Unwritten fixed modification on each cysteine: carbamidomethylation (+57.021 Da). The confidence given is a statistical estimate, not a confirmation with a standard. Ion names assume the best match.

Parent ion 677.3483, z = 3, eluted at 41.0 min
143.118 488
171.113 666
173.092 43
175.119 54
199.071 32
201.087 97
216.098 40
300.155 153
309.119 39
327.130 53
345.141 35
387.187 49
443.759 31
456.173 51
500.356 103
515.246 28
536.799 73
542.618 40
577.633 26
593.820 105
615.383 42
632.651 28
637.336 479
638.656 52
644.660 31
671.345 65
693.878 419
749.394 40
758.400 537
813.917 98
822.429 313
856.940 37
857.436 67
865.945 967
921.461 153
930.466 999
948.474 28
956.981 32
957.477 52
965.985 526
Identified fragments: a(2) = 143.118, b(2) = 171.113, internal AE-CO = 173.092, y(1) = 175.119, internal AE = 201.087, internal SQ = 216.098, b(3) = 300.155, internal ESQ-H2O = 327.130, internal ESQ = 345.141, b(4) = 387.187, y(7)++ = 443.759, y(4) = 500.356, b(5) = 515.246, y(8)++ = 536.799, y(14)+++ = 577.633, y(9)++ = 593.820, y(5) = 615.383, y(10)++ = 637.336, precursor-H2O+++ = 671.345, y(11)++ = 693.878, y(12)-H2O++ = 749.394, y(12)++ = 758.400, y(13)-NH3++ = 813.917, y(13)++ = 822.429, y(14)-H2O++ = 856.940, y(14)-NH3++ = 857.436, y(14)++ = 865.945, y(15)-H2O++ = 921.461, y(15)++ = 930.466, y(16)-H2O++ = 956.981, y(16)-NH3++ = 957.477, y(16)++ = 965.985
Call: VAESQELSNWRDDIVLR (0.99)
Modified residues: none
Monoisotopic mass: 2029.0229 Da
Precursor mass error: +0.1 ppm
Matched intensity: 96%
Neutral mass: 2029.023 Da
Order not fixed by the main ion series: R11-D12, I14-L16

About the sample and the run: Experimental condition: run type: standard. The peptide ions were fragmented by HCD. Sample: chemically synthesised peptides.